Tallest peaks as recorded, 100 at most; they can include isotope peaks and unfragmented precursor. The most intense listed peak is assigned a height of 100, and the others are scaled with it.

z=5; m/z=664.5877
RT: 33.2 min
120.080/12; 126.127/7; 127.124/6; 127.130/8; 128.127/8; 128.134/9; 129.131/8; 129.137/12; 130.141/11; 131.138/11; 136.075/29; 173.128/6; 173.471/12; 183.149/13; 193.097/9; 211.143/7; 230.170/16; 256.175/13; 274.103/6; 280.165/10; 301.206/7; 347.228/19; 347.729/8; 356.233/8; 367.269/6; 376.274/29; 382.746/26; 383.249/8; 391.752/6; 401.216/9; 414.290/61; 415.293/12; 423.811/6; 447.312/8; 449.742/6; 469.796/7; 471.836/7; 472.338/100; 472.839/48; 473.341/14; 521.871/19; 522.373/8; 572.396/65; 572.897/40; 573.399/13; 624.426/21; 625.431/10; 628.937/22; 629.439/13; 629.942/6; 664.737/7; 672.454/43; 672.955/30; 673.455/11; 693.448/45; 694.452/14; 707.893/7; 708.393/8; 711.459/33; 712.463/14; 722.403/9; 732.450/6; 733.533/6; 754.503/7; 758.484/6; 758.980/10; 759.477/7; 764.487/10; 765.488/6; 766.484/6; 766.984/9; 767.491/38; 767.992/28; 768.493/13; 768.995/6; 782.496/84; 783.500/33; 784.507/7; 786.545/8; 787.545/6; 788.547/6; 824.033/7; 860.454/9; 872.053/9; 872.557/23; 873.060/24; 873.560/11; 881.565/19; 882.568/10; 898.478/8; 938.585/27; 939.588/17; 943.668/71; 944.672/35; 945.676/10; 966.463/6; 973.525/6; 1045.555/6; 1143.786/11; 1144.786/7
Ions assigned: 126.127 reporter ion; 127.124 reporter ion; 127.130 reporter ion; 128.127 reporter ion; 128.134 reporter ion; 129.131 reporter ion; 129.137 reporter ion; 130.141 reporter ion; 131.138 reporter ion; 136.075 immonium Y; 183.149 int IP-CO; 211.143 int IP; 230.170 cleaved tag; 274.103 int TGD; 301.206 b1; 367.269 y2^2+; 376.274 y1; 401.216 int PLW[+3.9949]; 414.290 b2; 415.293 b2 13C; 423.811 y3^2+; 472.338 y4^2+; 472.839 y4^2+ 13C; 473.341 y4^2+ 13C2; 521.871 y5^2+; 522.373 y5^2+ 13C; 572.396 y6^2+; 572.897 y6^2+ 13C; 573.399 y6^2+ 13C2; 624.426 b4; 625.431 b4 13C; 628.937 y7^2+; 629.439 y7^2+ 13C; 629.942 y7^2+ 13C2; 672.454 y8^2+; 672.955 y8^2+ 13C; 673.455 y8^2+ 13C2; 693.448 b5-H2O; 694.452 b5-H2O 13C; 711.459 b5; 712.463 b5 13C; 733.533 y2; 754.503 a6; 758.484 y9-H2O^2+; 758.980 y9-NH3^2+; 759.477 y9-NH3^2+ 13C; 764.487 b6-H2O; 765.488 b6-H2O 13C; 767.491 y9^2+; 767.992 y9^2+ 13C; 768.493 y9^2+ 13C2; 768.995 y9^2+ 13C3; 782.496 b6; 783.500 b6 13C; 784.507 b6 13C2; 824.033 y10^2+; 872.557 y11^2+; 873.060 y11^2+ 13C; 873.560 y11^2+ 13C2; 881.565 b7; 882.568 b7 13C; 938.585 b8; 939.588 b8 13C; 943.668 y4; 944.672 y4 13C; 945.676 y4 13C2; 1143.786 y6; 1144.786 y6 13C
Leading candidate: [+229.1629]-AIPLSAVGYTGDSNPLW[+3.9949]SITVPLK[+229.1629]K[+229.1629], probability 90%
Elemental formula: C145[13C]12H255N32[15N]3O42; Intensity explained: 83%; Bond coverage: 18 of 24; Protein match: Glucoamylase (CTHT_0002240, G0RZA2); Residues: 598-622; Taxon: Chaetomium thermophilum

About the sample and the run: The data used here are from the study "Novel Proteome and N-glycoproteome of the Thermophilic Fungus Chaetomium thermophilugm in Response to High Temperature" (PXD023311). The origin of the sample is Thermochaetoides thermophila. The sample: strain: CGMCC 3.17990; material: mycelium; medium: CCM medium; time: 3 days growth; temperature: 30, 50 and 55 °C mixed in one TMT set; fraction: 17. Proteolytic enzyme: trypsin. Fragmentation was carried out by HCD, with Q Exactive Plus as the instrument.